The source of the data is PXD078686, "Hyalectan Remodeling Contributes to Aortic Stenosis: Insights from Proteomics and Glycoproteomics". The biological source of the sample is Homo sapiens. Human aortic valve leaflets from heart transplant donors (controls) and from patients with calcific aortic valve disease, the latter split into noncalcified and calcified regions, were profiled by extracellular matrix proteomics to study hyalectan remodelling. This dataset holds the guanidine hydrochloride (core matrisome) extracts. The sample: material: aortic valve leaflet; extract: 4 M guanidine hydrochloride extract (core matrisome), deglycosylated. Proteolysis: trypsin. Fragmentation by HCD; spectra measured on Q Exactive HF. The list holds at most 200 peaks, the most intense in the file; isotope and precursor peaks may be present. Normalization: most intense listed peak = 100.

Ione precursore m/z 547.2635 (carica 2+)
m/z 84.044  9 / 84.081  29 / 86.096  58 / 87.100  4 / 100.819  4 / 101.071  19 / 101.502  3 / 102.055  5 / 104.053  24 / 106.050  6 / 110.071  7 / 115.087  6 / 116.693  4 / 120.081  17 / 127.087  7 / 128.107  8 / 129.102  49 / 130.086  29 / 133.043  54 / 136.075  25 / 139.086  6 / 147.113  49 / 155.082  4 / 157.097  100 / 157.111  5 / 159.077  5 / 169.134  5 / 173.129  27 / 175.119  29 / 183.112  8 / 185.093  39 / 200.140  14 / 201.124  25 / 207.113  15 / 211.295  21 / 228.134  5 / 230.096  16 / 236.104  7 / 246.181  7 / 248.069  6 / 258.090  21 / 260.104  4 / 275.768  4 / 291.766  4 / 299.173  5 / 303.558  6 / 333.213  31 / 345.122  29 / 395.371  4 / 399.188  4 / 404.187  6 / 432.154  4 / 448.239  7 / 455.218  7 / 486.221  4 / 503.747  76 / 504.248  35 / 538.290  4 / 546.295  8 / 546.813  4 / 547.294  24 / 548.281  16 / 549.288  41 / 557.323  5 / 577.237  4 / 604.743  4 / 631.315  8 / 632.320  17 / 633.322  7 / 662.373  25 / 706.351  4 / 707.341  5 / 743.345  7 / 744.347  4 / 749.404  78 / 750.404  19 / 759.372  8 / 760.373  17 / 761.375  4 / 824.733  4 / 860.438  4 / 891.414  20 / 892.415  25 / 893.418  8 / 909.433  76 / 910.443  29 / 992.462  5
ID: SPC[Carbamidomethyl]SITDSVK
Probability correct: 99%
Modifications: carbamidomethylation on C3; Theoretical neutral mass: 1092.5121 Da; Cleavages seen: 9 of 9; Protein's organism: Homo sapiens; Peptide ends: one end was not made by the enzyme
Fragment assignments:
147.113 y1
246.181 y2
333.213 y3
448.239 y4
549.288 y5
662.373 y6
749.404 y7
909.433 y8
455.218 y8 2+
503.747 y9 2+
185.093 b2
345.122 b3
432.154 b4
129.102 y1-H2O
130.086 y1-NH3
892.415 y8-NH3
157.097 a2
173.129 SI-CO internal
183.112 SI-H2O internal
201.124 SI internal
230.096 PC[Carbamidomethyl]-CO internal
248.069 C[Carbamidomethyl]S internal
258.090 PC[Carbamidomethyl] internal
84.081 imm(K-NH3)
86.096 imm(L/I)
133.043 imm(C(cam))
87.100 imm(L/I) isotope
504.248 y9 2+ isotope
750.404 y7 isotope
893.418 y8-NH3 isotope
910.443 y8 isotope